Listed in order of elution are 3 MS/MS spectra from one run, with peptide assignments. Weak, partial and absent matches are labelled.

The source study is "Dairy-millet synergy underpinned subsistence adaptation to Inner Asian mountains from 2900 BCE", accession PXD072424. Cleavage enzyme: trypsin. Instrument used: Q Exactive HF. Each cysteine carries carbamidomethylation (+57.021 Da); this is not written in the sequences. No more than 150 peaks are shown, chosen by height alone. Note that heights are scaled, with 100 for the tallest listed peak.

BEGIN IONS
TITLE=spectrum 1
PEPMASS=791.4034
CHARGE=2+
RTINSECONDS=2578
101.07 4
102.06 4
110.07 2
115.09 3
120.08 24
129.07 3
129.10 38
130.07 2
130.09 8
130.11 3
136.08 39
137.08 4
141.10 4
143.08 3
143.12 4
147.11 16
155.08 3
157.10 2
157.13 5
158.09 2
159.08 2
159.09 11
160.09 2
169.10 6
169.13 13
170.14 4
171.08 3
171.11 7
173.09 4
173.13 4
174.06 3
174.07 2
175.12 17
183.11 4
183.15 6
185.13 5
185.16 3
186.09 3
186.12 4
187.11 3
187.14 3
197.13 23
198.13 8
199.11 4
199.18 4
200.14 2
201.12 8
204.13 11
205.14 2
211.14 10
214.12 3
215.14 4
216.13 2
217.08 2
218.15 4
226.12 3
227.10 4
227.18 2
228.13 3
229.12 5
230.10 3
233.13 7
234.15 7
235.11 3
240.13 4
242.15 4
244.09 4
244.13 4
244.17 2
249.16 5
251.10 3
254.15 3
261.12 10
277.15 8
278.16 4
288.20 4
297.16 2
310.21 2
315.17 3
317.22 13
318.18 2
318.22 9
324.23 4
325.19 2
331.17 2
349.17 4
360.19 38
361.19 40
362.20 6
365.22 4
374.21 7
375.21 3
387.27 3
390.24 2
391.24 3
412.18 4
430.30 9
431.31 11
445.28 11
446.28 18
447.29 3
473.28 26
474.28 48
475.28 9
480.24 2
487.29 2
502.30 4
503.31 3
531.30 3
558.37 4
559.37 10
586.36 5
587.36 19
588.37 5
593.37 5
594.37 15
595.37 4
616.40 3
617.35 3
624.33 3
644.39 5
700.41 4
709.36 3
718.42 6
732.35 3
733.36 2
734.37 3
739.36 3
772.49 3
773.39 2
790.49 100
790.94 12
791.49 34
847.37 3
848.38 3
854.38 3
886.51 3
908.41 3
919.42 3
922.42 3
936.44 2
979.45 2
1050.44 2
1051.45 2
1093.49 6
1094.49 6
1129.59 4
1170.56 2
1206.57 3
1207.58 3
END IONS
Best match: YPLINANNAEDFAK at M+2
Estimated confidence: 55%
Close rivals: something unlisted (prob. 45%)
Labelled peaks: imm E 102.06 | imm F 120.08 | y1-H2O 129.10 | y1-NH3 130.09 | y1-H2O+i 130.11 | imm Y 136.08 | imm Y+i 137.08 | y1 147.11 | y2-H2O 200.14 | y2-NH3 201.12 | y2 218.15 | a2 233.13 | b2 261.12 | y3 365.22 | b3 374.21 | b3+i 375.21 | y4 480.24 | b4 487.29 | y8 908.41 | y9 979.45 | y10 1093.49 | y10+i 1094.49 | y11 1206.57 | y11+i 1207.58

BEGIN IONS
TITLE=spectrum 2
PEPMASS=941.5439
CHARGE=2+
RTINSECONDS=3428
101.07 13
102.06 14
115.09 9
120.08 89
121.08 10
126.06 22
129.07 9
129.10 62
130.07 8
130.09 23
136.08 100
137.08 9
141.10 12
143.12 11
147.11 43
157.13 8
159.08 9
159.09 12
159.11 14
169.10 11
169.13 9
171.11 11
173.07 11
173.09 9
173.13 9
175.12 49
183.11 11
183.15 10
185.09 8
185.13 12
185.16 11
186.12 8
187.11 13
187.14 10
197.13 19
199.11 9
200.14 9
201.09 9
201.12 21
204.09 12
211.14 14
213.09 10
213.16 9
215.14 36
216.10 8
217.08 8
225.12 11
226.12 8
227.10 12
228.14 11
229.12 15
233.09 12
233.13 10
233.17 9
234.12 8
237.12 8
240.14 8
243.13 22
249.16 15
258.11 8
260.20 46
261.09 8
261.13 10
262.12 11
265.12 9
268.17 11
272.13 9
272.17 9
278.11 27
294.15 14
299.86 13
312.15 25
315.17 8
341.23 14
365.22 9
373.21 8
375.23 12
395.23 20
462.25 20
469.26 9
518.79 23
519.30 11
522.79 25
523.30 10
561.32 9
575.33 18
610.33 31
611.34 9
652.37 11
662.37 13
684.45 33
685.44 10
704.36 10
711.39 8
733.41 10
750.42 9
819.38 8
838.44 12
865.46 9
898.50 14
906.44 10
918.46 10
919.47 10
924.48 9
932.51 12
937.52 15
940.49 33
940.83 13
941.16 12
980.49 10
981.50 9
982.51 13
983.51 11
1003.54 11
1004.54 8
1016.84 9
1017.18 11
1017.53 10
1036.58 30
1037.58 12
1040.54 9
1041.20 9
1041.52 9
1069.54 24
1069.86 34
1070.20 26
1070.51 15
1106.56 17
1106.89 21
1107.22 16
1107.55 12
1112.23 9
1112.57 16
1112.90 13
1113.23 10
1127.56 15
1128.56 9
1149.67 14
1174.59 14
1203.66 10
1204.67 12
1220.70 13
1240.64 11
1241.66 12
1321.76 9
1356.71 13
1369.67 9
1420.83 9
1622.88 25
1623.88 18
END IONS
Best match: ALRPGN(deam)VEVVIATVSDLK
Estimated confidence: 85%
Close rivals: something unlisted (prob. 15%)
Calculated mass: 1881.0571 Da; Bonds covered: 13 of 17
Labelled peaks: imm E 102.06 | y1-H2O 129.10 | y1-NH3 130.09 | y1 147.11 | a2 157.13 | b2 185.13 | y2 260.20 | int GN(deam)V 272.13 | b3 341.23 | y3 375.23 | y4 462.25 | b9²⁺ 469.26 | b10²⁺ 518.79 | b10²⁺+i 519.30 | y5 561.32 | b11²⁺ 575.33 | b6 610.33 | b13-H2O²⁺ 652.37 | y6 662.37 | y7 733.41 | b8 838.44 | b9 937.52 | b10 1036.58 | b10+i 1037.58 | b11 1149.67 | b12-NH3 1203.66 | b12-NH3+i 1204.67 | b12 1220.70 | b13 1321.76 | b14 1420.83 | b16 1622.88 | b16+i 1623.88

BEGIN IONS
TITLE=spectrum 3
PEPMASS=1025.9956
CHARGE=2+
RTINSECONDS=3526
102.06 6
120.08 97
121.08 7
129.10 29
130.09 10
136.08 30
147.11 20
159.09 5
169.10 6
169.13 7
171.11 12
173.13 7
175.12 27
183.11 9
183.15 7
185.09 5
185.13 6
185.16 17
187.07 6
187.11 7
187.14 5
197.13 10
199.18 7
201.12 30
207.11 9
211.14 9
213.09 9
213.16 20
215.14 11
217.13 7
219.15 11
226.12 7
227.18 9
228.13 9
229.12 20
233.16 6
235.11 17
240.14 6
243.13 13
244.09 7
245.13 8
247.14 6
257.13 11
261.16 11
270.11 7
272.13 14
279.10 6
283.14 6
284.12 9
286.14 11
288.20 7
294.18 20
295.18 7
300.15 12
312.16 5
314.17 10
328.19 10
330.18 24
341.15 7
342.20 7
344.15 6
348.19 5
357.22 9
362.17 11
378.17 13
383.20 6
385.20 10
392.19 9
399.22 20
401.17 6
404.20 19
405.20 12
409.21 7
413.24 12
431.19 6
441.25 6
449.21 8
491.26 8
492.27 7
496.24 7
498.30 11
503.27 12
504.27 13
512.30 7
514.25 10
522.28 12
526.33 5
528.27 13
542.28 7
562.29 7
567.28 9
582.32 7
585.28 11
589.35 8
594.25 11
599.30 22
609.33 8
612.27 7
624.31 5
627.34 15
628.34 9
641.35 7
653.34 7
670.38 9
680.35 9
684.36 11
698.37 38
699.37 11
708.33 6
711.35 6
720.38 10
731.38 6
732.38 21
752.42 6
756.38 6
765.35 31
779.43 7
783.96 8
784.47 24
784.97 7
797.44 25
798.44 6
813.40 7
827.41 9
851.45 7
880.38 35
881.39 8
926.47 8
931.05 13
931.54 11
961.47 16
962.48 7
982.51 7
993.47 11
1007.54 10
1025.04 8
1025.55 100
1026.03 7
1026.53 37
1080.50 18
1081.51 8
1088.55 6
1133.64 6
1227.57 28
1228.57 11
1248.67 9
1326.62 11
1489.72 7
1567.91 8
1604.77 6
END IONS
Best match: ISFVDYVFSLN(deam)GGQ(deam)NFNK
Estimated confidence: 60%
Close rivals: ISFVDYVFSLN(deam)GGQNFN(deam)K (prob. 25%); ISFVDYVFSLN(deam)GGQN(deam)FNK (prob. 10%)
Labelled peaks, assuming the first: imm F 120.08 | imm F+i 121.08 | y1-H2O 129.10 | y1-NH3 130.09 | imm Y 136.08 | y1 147.11 | a2 173.13 | b2-H2O 183.11 | b2 201.12 | int GGQ(deam) 244.09 | y2 261.16 | int LN(deam)G 286.14 | b3-H2O 330.18 | b3 348.19 | int FVD 362.17 | int VDY 378.17 | int SFVD 449.21 | y4 522.28 | b5 562.29 | y6 708.33 | y7 765.35 | y8 880.38 | y9 993.47 | y10 1080.50 | y11 1227.57 | y11+i 1228.57 | y12 1326.62 | y13 1489.72